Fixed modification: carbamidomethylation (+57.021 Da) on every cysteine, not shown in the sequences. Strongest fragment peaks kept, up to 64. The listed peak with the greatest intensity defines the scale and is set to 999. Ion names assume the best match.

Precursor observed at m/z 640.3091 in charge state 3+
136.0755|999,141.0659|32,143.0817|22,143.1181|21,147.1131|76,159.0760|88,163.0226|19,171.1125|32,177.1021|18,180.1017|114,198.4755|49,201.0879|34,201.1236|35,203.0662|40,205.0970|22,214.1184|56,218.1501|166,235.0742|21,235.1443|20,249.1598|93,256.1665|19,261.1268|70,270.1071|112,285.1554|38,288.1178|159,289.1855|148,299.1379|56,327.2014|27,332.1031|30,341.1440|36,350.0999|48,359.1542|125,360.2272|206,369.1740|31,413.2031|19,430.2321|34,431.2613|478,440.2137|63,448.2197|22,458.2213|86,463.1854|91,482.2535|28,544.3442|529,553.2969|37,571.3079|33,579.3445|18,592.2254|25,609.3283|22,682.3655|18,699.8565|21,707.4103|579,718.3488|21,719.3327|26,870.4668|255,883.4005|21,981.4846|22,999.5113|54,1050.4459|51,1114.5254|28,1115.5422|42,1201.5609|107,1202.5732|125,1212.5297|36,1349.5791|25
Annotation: y1 147.1131; y2 218.1501; y3 289.1855; y4 360.2272; y5 431.2613; y6 544.3442; y7 707.4103; y8 870.4668; y9 999.5113; y10 1114.5254; y11 1201.5609; b2 159.0760; b3 288.1178; b4 359.1542; b5 458.2213; b6 571.3079; b7 718.3488; b11 1212.5297; y2-17 201.1236; y9-18 981.4846; b2-18 141.0659; b3-18 270.1071; b4-18 341.1440; b5-18 440.2137; b6-18 553.2969; a5 430.2321; internal AA 143.0817; internal AV-28 143.1181; internal AV 171.1125; internal EA 201.0879; internal SD 203.0662; internal AAA 214.1184; internal M(+15.99)S 235.0742; internal IAA 256.1665; internal LM(+15.99) 261.1268; internal AAAA 285.1554; internal IAAA 327.2014; internal M(+15.99)SD 350.0999; internal LM(+15.99)SD 463.1854; imm(Y) 136.0755; y11 13C 1202.5732
Possible sequences:
- ASEAVLM(+15.99)SDEYYIAAAAK [99%]
Mass error: +1.3 ppm
Share of listed intensity explained: 87%
Bond coverage: 16 of 17
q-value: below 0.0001
Source protein: MIF4G domain-containing protein (SMACR_02142, A0A8S8ZRA9)
Location: 1131-1148
Measured neutral mass: 1917.905 Da
Order not fixed by the main ion series: A1-S2

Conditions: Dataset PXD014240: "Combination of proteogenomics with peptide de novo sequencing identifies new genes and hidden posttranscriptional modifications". Sample species: Sordaria macrospora. Sample conditions: strain: R19027 (wild type); genotype: wild type; genome: PRJNA391581; material: mycelium; time: 7 days; medium: BMM liquid medium; method: trypsin digestion, pH 8. The enzyme used for digestion was trypsin.